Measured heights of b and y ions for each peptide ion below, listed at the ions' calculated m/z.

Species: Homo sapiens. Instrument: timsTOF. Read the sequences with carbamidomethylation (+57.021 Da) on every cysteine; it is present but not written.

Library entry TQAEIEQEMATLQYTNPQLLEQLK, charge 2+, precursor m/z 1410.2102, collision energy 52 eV
260.1969; 9999 "y2"
630.3821; 9423 "y5"
1183.6681; 8842 "y10"
1345.6304; 8266 "b12"
1060.4615; 8017 "b9"
543.2773; 7026 "b5"
388.2554; 6694 "y3"
672.3199; 6528 "b6"
968.5775; 5620 "y8"
800.3785; 5371 "b7"
1473.6890; 5122 "b13"
1346.7314; 4711 "y11"
430.1932; 4462 "b4"
517.2980; 4379 "y4"
1232.5464; 3967 "b11"
1688.9218; 3967 "y14"
1082.6205; 3471 "y9"
1131.4987; 2893 "b10"
1474.7900; 2231 "y12"

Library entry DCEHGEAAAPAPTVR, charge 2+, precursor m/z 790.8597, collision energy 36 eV
782.4519; 9999 "y8"
870.3047; 9286 "b8"
711.4148; 8930 "y7"
599.1879; 8691 "b5"
853.4890; 7382 "y9"
1039.5531; 6191 "y11"
1305.6545; 6069 "y13"
472.2878; 5478 "y4"
799.2675; 5239 "b7"
640.3777; 4643 "y6"
941.3418; 4523 "b9"
1109.4316; 3928 "b11"
728.2304; 3691 "b6"

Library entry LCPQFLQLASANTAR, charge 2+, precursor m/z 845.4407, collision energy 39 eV
246.1561; 9999 "y2"
646.3018; 9574 "b5"
532.2838; 9364 "y5"
274.1220; 8451 "b2"
619.3158; 8378 "y6"
461.2467; 7958 "y4"
1044.5796; 7958 "y10"
803.4370; 7465 "y8"
759.3858; 6899 "b6"
1071.5656; 5703 "b9"
1319.7067; 4929 "y12"
690.3529; 4719 "y7"
499.2333; 4226 "b4"
1416.7594; 3520 "y13"
1000.5284; 3098 "b8"
887.4444; 2956 "b7"
931.4955; 2324 "y9"

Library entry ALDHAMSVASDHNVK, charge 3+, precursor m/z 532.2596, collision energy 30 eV
648.3117; 9999 "y12^2"
385.6932; 9735 "y7^2"
437.2143; 9735 "b4"
508.2514; 9525 "b5"
699.3420; 8324 "y6"
544.2637; 8012 "y10^2"
497.2831; 7695 "y4"
726.3239; 7641 "b7"
770.3792; 7328 "y7"
350.1747; 7275 "y6^2"
435.2274; 6962 "y8^2"
579.7822; 6440 "y11^2"
762.3672; 6386 "y14^2"
246.1812; 6230 "y2"
478.7434; 5810 "y9^2"
360.2242; 5444 "y3"
492.2344; 5131 "b10^2"
612.3100; 4711 "y5"
1087.5200; 4240 "y10"
724.8330; 3979 "b14^2"
956.4796; 3979 "y9"
705.8251; 3820 "y13^2"
413.1998; 3403 "b8^2"
869.4476; 3298 "y8"
1158.5571; 3247 "y11"
300.1554; 3193 "b3"
618.2773; 2878 "b12^2"
1098.4884; 2671 "b11"
896.4294; 2512 "b9"
825.3923; 2251 "b8"
639.2919; 2042 "b6"
675.2988; 1780 "b13^2"

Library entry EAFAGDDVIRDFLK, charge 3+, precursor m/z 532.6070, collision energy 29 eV
624.8328; 9999 "y11^2"
589.3142; 6269 "y10^2"
678.3933; 4179 "y5"
503.2900; 4016 "y8^2"
522.2922; 4016 "y4"
918.4203; 3894 "b9"
407.2653; 3852 "y3"
698.3670; 3730 "y12^2"
560.8035; 3606 "y9^2"
1005.5728; 3073 "y8"
445.7766; 2868 "y7^2"
890.5458; 2583 "y7"
1248.6583; 2049 "y11"
791.4774; 1557 "y6"

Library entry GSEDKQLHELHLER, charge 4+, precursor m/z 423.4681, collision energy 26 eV
467.2487; 9999 "y7^2"
417.2456; 9242 "y3"
709.3810; 7099 "y11^2"
645.2839; 5937 "b6"
587.8200; 5268 "y9^2"
523.7907; 4465 "y8^2"
398.7192; 4152 "y6^2"
554.3045; 3840 "y4"
796.4312; 3034 "y6"
1046.5741; 2812 "y8"
1024.4694; 2768 "b9"
758.3679; 2722 "b7"
667.3886; 2142 "y5"
694.3519; 2142 "b12^2"
517.2253; 1964 "b5"
304.1616; 1384 "y2"

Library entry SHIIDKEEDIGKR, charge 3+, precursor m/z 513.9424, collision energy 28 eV
601.8224; 9999 "y10^2"
338.1823; 8163 "b3"
360.2354; 7338 "y3"
473.3195; 6332 "y4"
534.2538; 5087 "b9^2"
658.3644; 4379 "y11^2"
846.4316; 4318 "y7"
717.3890; 4201 "y6"
588.3464; 3432 "y5"
451.2664; 2839 "b4"

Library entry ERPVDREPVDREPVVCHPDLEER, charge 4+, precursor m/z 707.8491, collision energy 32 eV
441.7250; 9999 "b7^2"
304.1616; 8515 "y2"
973.9731; 6171 "y16^2"
758.3679; 4453 "y6"
546.2882; 4218 "y4"
597.2991; 2968 "b5"

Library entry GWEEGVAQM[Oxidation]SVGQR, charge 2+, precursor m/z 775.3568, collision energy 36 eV
892.4305; 9999 "y8"
693.3348; 9652 "y6"
546.2994; 9599 "y5"
658.2831; 9452 "b6"
360.1990; 8207 "y3"
559.2147; 8007 "b5"
1048.5204; 5971 "y10"
991.4990; 5322 "y9"
244.1080; 5175 "b2"
373.1506; 4626 "b3"
502.1932; 4128 "b4"
1306.6056; 3930 "y12"
729.3203; 3830 "b7"
1177.5630; 3781 "y11"
1004.4142; 3730 "b9"
303.1775; 2885 "y2"
857.3788; 2737 "b8"
459.2674; 2685 "y4"
821.3934; 2488 "y7"
1190.5146; 1443 "b11"

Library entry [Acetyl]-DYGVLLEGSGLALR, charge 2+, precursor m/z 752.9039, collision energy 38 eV
802.4418; 9999 "y8"
477.1980; 6396 "b4"
1028.6099; 6376 "y10"
378.1296; 5732 "b3"
915.5258; 4174 "y9"
288.2030; 3662 "y2"
673.3992; 3530 "y7"
1184.6997; 3225 "y12"
590.2820; 2959 "b5"
616.3777; 2239 "y6"
529.3456; 2106 "y5"
321.1081; 2049 "b2"
1127.6783; 1366 "y11"
359.2401; 1290 "y3"
703.3661; 1196 "b6"
832.4087; 1138 "b7"
889.4302; 1100 "b8"
472.3242; 1081 "y4"
1217.6049; 835 "b12"

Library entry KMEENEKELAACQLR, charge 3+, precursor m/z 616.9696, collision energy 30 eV
509.7291; 9999 "b8^2"
601.7897; 6088 "b10^2"
576.2922; 5000 "y4"
566.2712; 4274 "b9^2"
960.4931; 4167 "y8"
717.3236; 3767 "b12^2"
718.3665; 3696 "y6"
795.3831; 3586 "y13^2"
1088.5881; 3405 "y9"
647.3293; 2861 "y5"
637.3083; 2790 "b11^2"
860.9033; 2573 "y14^2"
730.8618; 2536 "y12^2"
831.4506; 2355 "y7"
1018.4510; 1811 "b8"
518.2279; 1522 "b4"
889.4084; 1413 "b7"
761.3134; 1014 "b6"

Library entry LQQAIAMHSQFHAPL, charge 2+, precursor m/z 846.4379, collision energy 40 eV
370.2085; 9999 "b3"
1138.5463; 9555 "y10"
980.4982; 9106 "b9"
441.2456; 7680 "b4"
756.4073; 6518 "b7"
229.1547; 6161 "y2"
1108.5568; 5624 "b10"
625.3668; 5356 "b6"
1067.5092; 4821 "y9"
936.4686; 4731 "y8"
1251.6302; 4284 "y11"
1322.6674; 4196 "y12"
799.4097; 4018 "y7"
1255.6252; 3928 "b11"
437.2507; 2768 "y4"
554.3297; 2768 "b5"

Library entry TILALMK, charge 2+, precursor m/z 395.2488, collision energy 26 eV
575.3585; 9999 "y5"
328.2231; 1680 "b3"
391.2374; 1374 "y3"
462.2745; 1206 "y4"
688.4426; 1175 "y6"
278.1533; 931 "y2"
215.1390; 916 "b2"

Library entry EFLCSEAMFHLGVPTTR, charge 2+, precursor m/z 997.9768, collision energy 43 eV
766.3076; 9999 "b6"
474.2671; 8734 "y4"
550.2330; 8212 "b4"
1229.6460; 6420 "y11"
743.4410; 5263 "y7"
630.3569; 4526 "y6"
573.3355; 3999 "y5"
1365.5966; 3051 "b11"